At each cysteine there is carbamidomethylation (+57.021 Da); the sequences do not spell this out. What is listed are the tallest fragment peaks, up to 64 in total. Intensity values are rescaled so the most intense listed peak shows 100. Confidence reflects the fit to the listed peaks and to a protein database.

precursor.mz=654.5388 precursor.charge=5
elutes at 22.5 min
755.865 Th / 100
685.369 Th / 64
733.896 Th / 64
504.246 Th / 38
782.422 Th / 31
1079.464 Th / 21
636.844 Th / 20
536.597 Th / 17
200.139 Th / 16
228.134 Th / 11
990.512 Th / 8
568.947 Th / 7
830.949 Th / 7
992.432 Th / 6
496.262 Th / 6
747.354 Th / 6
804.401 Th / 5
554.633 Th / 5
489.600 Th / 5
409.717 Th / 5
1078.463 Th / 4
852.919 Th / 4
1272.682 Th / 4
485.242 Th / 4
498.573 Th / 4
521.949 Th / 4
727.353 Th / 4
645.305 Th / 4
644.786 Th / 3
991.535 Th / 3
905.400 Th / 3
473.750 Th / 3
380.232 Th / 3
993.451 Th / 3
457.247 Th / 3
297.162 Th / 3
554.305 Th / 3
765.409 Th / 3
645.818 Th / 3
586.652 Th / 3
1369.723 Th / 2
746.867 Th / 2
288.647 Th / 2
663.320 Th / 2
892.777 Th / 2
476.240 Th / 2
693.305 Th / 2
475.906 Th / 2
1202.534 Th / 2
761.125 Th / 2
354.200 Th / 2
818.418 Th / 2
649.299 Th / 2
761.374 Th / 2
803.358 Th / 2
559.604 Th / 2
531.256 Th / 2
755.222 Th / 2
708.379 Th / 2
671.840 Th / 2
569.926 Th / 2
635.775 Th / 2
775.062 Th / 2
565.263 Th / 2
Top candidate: GRPQGPPQQGGHQQGPPPPPPGKPQGPPPQGGR via the M+1 peak
Conf.: 0.90
Modifications: none
Bond coverage: 14 of 32
Protein's organism: Homo sapiens
Neutral mass: 3267.658 Da (M+1 peak)
Order not shown by the fragments: G1-G5, P7-Q8, G10-Q13, P21-K23, P24-G26, P27-R33
What each peak is:
755.865 Th / 100 "b15 2+"
685.369 Th / 64 "y14 2+"
733.896 Th / 64 "y15 2+"
504.246 Th / 38 "b15 3+"
782.422 Th / 31 "y16 2+"
1079.464 Th / 21 "?"
636.844 Th / 20 "y13 2+"
536.597 Th / 17 "b16 3+"
200.139 Th / 16 "?"
228.134 Th / 11 "?"
990.512 Th / 8 "y10"
568.947 Th / 7 "b17 3+"
830.949 Th / 7 "y17 2+"
992.432 Th / 6 "?"
496.262 Th / 6 "b5"
747.354 Th / 6 "b15-NH3 2+"
804.401 Th / 5 "b16 2+"
554.633 Th / 5 "?"
489.600 Th / 5 "y15 3+"
409.717 Th / 5 "b8 2+"
1078.463 Th / 4 "?"
852.919 Th / 4 "b17 2+"
1272.682 Th / 4 "y13"
485.242 Th / 4 "b14 3+"
498.573 Th / 4 "?"
521.949 Th / 4 "y16 3+"
727.353 Th / 4 "b14 2+"
645.305 Th / 4 "?"
644.786 Th / 3 "?"
991.535 Th / 3 "?"
905.400 Th / 3 "?"
473.750 Th / 3 "b9 2+"
380.232 Th / 3 "internal-PPGK"
993.451 Th / 3 "?"
457.247 Th / 3 "y14 3+"
297.162 Th / 3 "b6 2+"
554.305 Th / 3 "y17 3+"
765.409 Th / 3 "?"
645.818 Th / 3 "?"
586.652 Th / 3 "y18 3+"
1369.723 Th / 2 "y14"
746.867 Th / 2 "b15-H2O 2+"
288.647 Th / 2 "b6-NH3 2+"
663.320 Th / 2 "b13 2+"
892.777 Th / 2 "?"
476.240 Th / 2 "?"
693.305 Th / 2 "?"
475.906 Th / 2 "?"
1202.534 Th / 2 "?"
761.125 Th / 2 "?"
354.200 Th / 2 "?"
818.418 Th / 2 "b8"
649.299 Th / 2 "?"
761.374 Th / 2 "?"
803.358 Th / 2 "?"
559.604 Th / 2 "?"
531.256 Th / 2 "?"
755.222 Th / 2 "?"
708.379 Th / 2 "y7"
671.840 Th / 2 "?"
569.926 Th / 2 "?"
635.775 Th / 2 "?"
775.062 Th / 2 "?"
565.263 Th / 2 "?"

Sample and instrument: The biological material was derived from Homo sapiens. The peptides come from proteins digested with trypsin. Ions fragmented via HCD.